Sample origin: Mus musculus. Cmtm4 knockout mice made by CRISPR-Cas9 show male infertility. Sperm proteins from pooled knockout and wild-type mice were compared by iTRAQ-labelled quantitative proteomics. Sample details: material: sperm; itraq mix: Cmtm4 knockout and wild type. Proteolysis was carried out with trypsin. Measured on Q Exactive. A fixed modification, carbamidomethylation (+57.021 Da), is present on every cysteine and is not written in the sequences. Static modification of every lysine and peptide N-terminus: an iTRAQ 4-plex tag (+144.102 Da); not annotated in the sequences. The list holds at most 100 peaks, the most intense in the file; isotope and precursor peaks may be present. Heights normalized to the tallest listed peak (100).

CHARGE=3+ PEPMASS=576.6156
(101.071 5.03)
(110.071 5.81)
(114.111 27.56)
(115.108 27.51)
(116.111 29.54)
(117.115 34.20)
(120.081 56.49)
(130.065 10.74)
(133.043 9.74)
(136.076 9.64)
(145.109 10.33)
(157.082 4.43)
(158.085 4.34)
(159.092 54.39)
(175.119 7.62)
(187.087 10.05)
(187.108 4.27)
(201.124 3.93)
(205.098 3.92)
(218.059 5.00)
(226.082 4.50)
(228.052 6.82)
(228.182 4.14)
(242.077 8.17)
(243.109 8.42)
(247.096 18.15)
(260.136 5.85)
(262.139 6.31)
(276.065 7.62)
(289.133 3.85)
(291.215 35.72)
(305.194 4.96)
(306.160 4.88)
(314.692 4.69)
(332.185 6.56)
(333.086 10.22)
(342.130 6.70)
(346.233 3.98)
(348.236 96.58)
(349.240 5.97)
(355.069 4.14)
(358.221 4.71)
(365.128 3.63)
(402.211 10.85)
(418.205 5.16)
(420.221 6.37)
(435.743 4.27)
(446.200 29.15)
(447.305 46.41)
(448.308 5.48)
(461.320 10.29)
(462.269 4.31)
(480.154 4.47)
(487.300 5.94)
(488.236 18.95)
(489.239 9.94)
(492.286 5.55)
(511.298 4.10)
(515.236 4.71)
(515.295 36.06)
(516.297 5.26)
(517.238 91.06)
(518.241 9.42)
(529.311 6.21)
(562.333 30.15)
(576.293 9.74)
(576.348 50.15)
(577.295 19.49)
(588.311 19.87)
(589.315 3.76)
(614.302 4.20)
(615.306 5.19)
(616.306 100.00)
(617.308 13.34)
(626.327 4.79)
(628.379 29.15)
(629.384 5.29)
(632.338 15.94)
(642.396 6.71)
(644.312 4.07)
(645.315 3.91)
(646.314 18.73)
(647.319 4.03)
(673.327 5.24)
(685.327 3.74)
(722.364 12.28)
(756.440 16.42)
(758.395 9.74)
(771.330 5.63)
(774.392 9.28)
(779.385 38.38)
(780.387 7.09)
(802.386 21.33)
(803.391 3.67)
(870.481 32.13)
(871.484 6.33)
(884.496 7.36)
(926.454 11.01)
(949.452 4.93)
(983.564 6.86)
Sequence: DGEAVWFGCDVGK (confident)
Mods: only the fixed ones
Molecular formula: C71[13C]6H114N18[15N]2O23S
Theoretical neutral mass: 1726.8228 Da
Cleavages seen: 11 of 12
Protein: Bleomycin hydrolase (Blmh, Q8R016)
Position in protein: 318-330
Organism: Mus musculus
Precursor neutral mass: 1726.825 Da
Stretches of unproven order: G2-E3
Marked peaks:
y1: 291.215
y2: 348.236
y3: 447.305
y4: 562.333
y5: 722.364
y6: 779.385
y7: 926.454
b1: 260.136
b3: 446.200
b4: 517.238
b5: 616.306
b6: 802.386
b7: 949.452
a3: 418.205
a4: 489.239
a5: 588.311
a6: 774.392
internal FG: 205.098
internal GC: 218.059
internal CD: 276.065
internal GCD: 333.086
internal FGC: 365.128
internal FGCD: 480.154
imm F: 120.081
imm C(cam): 133.043
imm W: 159.092
tag ion: 145.109
reporter ion: 114.111
reporter ion: 115.108
reporter ion: 116.111
reporter ion: 117.115
y2 isotope: 349.240
y3 isotope: 448.308
b4 isotope: 518.241
a5 isotope: 589.315
b5 isotope: 617.308
y6 isotope: 780.387
b6 isotope: 803.391